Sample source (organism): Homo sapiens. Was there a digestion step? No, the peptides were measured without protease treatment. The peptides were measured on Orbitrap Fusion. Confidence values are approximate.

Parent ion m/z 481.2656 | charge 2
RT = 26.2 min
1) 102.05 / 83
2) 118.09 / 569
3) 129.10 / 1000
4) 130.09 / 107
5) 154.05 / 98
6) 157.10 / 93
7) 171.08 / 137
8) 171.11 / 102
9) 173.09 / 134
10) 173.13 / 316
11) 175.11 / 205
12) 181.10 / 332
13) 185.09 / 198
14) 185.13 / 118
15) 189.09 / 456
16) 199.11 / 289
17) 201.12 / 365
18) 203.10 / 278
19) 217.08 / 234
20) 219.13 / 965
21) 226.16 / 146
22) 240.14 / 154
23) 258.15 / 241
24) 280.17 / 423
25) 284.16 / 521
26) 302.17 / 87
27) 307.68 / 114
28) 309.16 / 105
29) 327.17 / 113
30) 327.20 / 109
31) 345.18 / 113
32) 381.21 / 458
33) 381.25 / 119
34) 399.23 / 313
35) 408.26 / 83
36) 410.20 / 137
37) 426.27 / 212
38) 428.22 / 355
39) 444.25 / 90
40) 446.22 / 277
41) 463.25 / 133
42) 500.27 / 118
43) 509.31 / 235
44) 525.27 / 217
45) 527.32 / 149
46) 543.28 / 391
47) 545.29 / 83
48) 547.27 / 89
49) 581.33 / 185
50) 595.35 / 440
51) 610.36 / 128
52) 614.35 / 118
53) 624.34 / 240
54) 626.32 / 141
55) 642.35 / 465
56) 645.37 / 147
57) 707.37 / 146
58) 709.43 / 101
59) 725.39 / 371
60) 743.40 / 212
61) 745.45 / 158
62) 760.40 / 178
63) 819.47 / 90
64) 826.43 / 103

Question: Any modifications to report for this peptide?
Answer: No, there is none to report.

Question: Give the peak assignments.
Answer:
  102.05 imm. E
  118.09 y1
  189.09 a2
  201.12 y2-H2O
  217.08 b2
  219.13 y2
  302.17 y3-H2O
  327.17 b3-H2O
  327.20 internal KPT
  345.18 b3
  399.23 internal PTVT
  426.27 internal KPTV
  500.27 internal PTVTT
  525.27 b5-H2O
  543.28 b5
  614.35 a6
  624.34 b6-H2O
  642.35 b6
  725.39 b7-H2O
  743.40 b7
  745.45 y7
  826.43 b8-H2O

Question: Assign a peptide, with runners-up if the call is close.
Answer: SEKPTVTTV (high)

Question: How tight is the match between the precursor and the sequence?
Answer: Calculated m/z 481.2637 implies an error of +4.0 ppm.